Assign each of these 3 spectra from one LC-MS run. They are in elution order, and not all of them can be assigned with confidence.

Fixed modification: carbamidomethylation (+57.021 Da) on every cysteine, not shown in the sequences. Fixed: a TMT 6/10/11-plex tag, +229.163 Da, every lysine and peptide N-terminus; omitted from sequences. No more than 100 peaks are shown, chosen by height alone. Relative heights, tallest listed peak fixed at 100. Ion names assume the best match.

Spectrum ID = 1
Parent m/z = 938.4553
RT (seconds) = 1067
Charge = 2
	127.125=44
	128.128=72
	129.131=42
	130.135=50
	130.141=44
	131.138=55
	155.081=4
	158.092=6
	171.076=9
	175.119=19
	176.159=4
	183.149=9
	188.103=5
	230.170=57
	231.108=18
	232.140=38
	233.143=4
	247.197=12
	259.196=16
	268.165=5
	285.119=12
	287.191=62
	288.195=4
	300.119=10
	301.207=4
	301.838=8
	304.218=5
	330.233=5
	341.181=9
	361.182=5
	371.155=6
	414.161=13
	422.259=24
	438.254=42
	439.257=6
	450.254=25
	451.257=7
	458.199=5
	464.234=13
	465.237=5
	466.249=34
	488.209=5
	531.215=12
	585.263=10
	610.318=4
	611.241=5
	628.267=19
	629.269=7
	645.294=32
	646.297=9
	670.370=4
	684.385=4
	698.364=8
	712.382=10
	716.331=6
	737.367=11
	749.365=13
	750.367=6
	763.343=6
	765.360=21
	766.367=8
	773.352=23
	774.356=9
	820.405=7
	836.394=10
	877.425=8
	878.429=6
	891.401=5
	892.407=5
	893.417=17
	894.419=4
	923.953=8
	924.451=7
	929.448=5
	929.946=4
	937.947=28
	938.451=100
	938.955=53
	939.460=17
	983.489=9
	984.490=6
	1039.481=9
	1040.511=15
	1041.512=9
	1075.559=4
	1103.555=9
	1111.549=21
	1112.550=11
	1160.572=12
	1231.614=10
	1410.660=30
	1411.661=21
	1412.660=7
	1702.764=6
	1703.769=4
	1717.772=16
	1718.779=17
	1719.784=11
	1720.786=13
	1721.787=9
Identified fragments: 127.125 (reporter) | 128.128 (reporter) | 129.131 (reporter) | 130.135 (reporter) | 130.141 (reporter) | 131.138 (reporter) | 158.092 (y1-NH3) | 175.119 (y1) | 230.170 (tag ion) | 232.140 (y2) | 233.143 (y2 M+1) | 259.196 (a1) | 285.119 (internal P(ox)GN) | 287.191 (b1) | 288.195 (b1 M+1) | 300.119 (internal P(ox)GE) | 341.181 (internal GP(ox)IG) | 361.182 (y3) | 371.155 (internal P(ox)GEA) | 414.161 (internal P(ox)GNE) | 422.259 (a2) | 450.254 (b2) | 451.257 (b2 M+1) | 458.199 (y4-NH3) | 628.267 (y6-NH3) | 629.269 (y6-NH3 M+1) | 645.294 (y6) | 646.297 (y6 M+1) | 716.331 (y7) | 749.365 (b5) | 750.367 (b5 M+1) | 773.352 (y8) | 774.356 (y8 M+1) | 820.405 (b6) | 877.425 (b7) | 878.429 (b7 M+1) | 929.448 (p-H2O++) | 929.946 (p-H2O++ M+1) | 938.451 (p++) | 938.955 (p++ M+1) | 939.460 (p++ M+2) | 1039.481 (y11-NH3) | 1075.559 (a9) | 1103.555 (b9) | 1160.572 (b10) | 1231.614 (b11)
Sequence: GYP(ox)GEAGP(ox)IGAP(ox)GNEGR (prob. 65%)

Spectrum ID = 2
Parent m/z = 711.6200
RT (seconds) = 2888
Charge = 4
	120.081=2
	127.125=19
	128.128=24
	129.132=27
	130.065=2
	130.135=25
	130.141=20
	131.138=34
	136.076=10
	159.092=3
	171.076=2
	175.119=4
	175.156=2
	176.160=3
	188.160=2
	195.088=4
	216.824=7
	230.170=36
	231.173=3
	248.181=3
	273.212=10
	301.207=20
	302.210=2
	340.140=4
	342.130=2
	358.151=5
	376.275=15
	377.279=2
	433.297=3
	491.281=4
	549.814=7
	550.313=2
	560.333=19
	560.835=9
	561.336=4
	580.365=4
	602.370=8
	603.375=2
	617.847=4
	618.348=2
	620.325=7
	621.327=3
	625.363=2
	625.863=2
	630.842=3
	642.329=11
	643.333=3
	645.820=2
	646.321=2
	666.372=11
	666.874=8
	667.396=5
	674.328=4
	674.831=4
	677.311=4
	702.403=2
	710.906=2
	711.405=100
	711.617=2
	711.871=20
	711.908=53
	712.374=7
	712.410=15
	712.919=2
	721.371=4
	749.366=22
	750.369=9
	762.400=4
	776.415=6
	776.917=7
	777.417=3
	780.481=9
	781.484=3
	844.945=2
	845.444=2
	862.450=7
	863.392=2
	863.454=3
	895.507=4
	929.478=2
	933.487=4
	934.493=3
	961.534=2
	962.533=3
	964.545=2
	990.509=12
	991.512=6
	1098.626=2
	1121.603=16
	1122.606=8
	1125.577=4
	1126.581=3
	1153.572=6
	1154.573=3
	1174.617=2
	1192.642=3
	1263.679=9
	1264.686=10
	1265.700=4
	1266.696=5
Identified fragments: 120.081 (Imm-F) | 127.125 (reporter) | 128.128 (reporter) | 129.132 (reporter) | 130.135 (reporter) | 130.141 (reporter) | 131.138 (reporter) | 136.076 (Imm-Y) | 230.170 (tag ion) | 231.173 (tag ion M+1) | 358.151 (internal GYH) | 376.275 (y1) | 377.279 (y1 M+1) | 491.281 (b3) | 560.333 (y5++) | 560.835 (y5++ M+1) | 561.336 (y5++ M+2) | 602.370 (y3) | 603.375 (y3 M+1) | 617.847 (y6++) | 618.348 (y6++ M+1) | 620.325 (b4) | 621.327 (b4 M+1) | 645.820 (b10++) | 646.321 (b10++ M+1) | 666.372 (y7++) | 666.874 (y7++ M+1) | 674.328 (b11++) | 674.831 (b11++ M+1) | 721.371 (a5) | 749.366 (b5) | 750.369 (b5 M+1) | 762.400 (y4) | 776.415 (y9++) | 776.917 (y9++ M+1) | 777.417 (y9++ M+2) | 844.945 (y10++) | 845.444 (y10++ M+1) | 862.450 (b6) | 863.454 (b6 M+1) | 933.487 (b7) | 934.493 (b7 M+1) | 990.509 (b8) | 991.512 (b8 M+1) | 1125.577 (a9) | 1126.581 (a9 M+1) | 1153.572 (b9) | 1154.573 (b9 M+1)
Sequence: GGFEEIAGYHGYPN(deam)KCPEK picked at isotope +2 (prob. 90%)
Protein: Hemocyanin type 1 (A0A7R6RYX0); Position in protein: 2960-2978

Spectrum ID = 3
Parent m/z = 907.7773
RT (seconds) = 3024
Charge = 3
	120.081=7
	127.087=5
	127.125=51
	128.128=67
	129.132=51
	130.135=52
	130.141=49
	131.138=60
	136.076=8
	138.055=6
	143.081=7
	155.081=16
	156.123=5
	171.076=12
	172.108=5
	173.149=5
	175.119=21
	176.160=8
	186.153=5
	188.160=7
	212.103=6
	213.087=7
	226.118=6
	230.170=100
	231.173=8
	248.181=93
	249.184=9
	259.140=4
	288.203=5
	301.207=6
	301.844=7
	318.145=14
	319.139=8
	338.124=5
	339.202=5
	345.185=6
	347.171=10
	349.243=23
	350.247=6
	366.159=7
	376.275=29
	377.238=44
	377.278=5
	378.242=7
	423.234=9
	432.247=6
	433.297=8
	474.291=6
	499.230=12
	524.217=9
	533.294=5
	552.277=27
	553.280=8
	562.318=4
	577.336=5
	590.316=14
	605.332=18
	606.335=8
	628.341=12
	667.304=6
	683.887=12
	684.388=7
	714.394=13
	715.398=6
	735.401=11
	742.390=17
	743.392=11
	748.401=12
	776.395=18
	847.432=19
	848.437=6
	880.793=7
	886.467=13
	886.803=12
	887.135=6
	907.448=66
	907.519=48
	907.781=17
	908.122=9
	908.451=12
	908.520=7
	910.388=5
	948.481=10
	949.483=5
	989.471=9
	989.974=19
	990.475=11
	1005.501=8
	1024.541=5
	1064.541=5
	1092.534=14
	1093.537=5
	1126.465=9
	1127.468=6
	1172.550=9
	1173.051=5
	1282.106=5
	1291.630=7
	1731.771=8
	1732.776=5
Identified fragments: 120.081 (Imm-F) | 127.125 (reporter) | 128.128 (reporter) | 129.132 (reporter) | 130.135 (reporter) | 130.141 (reporter) | 131.138 (reporter) | 136.076 (Imm-Y) | 175.119 (y1) | 230.170 (tag ion) | 231.173 (tag ion M+1) | 259.140 (y2-NH3) | 349.243 (a1) | 350.247 (a1 M+1) | 366.159 (internal PMH) | 377.238 (b1) | 378.242 (b1 M+1) | 423.234 (y3) | 474.291 (b2) | 552.277 (y4) | 553.280 (y4 M+1) | 577.336 (a3) | 605.332 (b3) | 606.335 (b3 M+1) | 667.304 (y5) | 714.394 (a4) | 715.398 (a4 M+1) | 742.390 (b4) | 743.392 (b4 M+1) | 910.388 (y7) | 989.471 (y14++) | 989.974 (y14++ M+1) | 990.475 (y14++ M+2) | 1126.465 (y9) | 1127.468 (y9 M+1)
Sequence: FPMHPFSYKSENEDEFTR picked at isotope +2 (prob. 90%)
Protein: Hemocyanin type 1 (A0A7R6RYX0); Position in protein: 3162-3179

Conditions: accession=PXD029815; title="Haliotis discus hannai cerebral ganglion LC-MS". Taxon: Haliotis discus hannai. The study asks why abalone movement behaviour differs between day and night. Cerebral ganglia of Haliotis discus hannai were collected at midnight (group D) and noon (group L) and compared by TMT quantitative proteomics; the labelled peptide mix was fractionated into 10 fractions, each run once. Ganglia lysed in urea/SDS buffer, trypsin digested, desalted, TMT 10-plex labelled, high-pH C18 fractionated into 10 fractions; EASY-nLC 1200 with Q Exactive HF-X, positive DDA, top-40 HCD. Peptides were produced with trypsin as the protease. Fragmentation by HCD.